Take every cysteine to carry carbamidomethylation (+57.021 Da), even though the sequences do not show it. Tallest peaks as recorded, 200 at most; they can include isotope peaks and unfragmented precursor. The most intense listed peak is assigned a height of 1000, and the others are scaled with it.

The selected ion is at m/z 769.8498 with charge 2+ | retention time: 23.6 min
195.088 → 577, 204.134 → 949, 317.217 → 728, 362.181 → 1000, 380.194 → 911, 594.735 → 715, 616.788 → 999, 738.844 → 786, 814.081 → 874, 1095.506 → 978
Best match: EIHGHDVDGM(+15.99)DLGK
Match confidence: possible, 60%
Ions assigned:
  195.088 internal HG
  204.134 y2
  317.217 y3
  362.181 b3-H2O
  380.194 b3
  1095.506 y11-CH4SO

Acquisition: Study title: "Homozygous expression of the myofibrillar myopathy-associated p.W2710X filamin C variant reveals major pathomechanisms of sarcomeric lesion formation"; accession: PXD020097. Sampled organism(s): Mus musculus. Conditions of this sample: material: soleus muscle fiber sarcoplasm, laser-microdissected; extract: tryptic digest. The protease here was trypsin. MS used: Q Exactive.